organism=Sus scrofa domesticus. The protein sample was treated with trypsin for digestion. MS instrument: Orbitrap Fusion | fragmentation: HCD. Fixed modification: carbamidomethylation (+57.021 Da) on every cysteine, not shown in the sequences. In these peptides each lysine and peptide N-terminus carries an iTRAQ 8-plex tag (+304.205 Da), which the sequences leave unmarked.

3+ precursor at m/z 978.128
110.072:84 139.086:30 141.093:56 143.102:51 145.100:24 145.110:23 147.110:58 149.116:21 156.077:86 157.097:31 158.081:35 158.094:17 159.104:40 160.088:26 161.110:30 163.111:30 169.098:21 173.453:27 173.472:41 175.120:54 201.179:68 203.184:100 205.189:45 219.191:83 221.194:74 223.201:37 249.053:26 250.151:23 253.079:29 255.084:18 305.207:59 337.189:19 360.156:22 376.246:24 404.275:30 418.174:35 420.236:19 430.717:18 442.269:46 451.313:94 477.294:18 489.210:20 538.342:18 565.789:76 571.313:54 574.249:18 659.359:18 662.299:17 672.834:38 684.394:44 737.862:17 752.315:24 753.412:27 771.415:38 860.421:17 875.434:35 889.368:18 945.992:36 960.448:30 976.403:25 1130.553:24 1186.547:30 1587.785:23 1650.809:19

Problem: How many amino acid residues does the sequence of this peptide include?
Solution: Peptide length = 22 residues.

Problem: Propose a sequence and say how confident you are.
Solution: {"HEISPFDVDEICPISHHEMQAH": 0.99}

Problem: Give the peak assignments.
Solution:
m/z 156.077: y1
m/z 752.315: y6
m/z 889.368: y7
m/z 976.403: y8
m/z 1186.547: y10
m/z 442.269: b1
m/z 571.313: b2
m/z 684.394: b3
m/z 771.415: b4
m/z 1130.553: b7
m/z 565.789: b7²⁺
m/z 672.834: b9²⁺
m/z 753.412: b4-H2O
m/z 360.156: internal-PFD
m/z 574.249: internal-PFDVD
m/z 110.072: immonium H